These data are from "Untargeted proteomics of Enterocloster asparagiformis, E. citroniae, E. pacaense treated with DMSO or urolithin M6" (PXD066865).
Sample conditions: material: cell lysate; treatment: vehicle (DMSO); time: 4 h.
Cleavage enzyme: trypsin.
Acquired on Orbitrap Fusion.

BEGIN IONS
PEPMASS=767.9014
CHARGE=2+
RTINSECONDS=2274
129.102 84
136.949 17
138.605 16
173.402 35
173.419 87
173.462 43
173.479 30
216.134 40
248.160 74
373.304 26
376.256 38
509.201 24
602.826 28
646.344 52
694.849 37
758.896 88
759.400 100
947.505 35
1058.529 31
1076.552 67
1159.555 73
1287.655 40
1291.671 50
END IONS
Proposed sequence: SGVSKEEAEELKTK
How sure: 99%
Mods: none | Molecular formula: C64H111N17O26 | Theoretical neutral mass: 1533.7886 Da | Bonds covered: 7 of 13 | Protein match: Large ribosomal subunit protein bL12 (rplL, C0DBQ6) | Protein positions: 100-113 | Observed mass: 1533.788 Da | Stretches of unproven order: S1-V3, E7-L11
Fragment ions: p-NH3++ (759.400); p-H2O++ (758.896); y1-H2O (129.102); y2 (248.160); b11 (1159.555); y9 (1076.552); y11++ (646.344); y11 (1291.671); a3 (216.134); b12 (1287.655); y3 (376.256); b13++ (694.849); y8 (947.505); y9-H2O (1058.529); y10++ (602.826)